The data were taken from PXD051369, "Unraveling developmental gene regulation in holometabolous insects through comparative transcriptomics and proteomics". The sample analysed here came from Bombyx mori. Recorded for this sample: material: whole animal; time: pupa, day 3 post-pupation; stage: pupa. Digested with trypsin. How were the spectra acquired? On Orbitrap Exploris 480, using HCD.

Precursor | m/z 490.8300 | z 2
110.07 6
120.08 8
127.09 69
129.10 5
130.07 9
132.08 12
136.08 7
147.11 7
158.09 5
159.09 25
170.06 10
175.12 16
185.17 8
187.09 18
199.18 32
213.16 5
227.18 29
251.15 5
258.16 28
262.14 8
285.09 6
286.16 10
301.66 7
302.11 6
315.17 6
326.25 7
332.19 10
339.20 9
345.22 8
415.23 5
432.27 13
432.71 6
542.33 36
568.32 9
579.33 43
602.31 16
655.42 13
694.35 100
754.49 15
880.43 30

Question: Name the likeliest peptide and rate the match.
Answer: ILVLPIQGK - high

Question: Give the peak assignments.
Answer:
| m/z | ion |
|---|---|
| 147.11 | y1 |
| 332.19 | y3 |
| 542.33 | y5 |
| 655.42 | y6 |
| 754.49 | y7 |
| 227.18 | b2 |
| 326.25 | b3 |
| 129.10 | y1-H2O |
| 315.17 | y3-NH3 |
| 199.18 | a2 |
| 339.20 | int(PIQ) |

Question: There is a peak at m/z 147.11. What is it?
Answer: Assignment for m/z 147.11: y1, i.e. the last residue (K), charge 1+.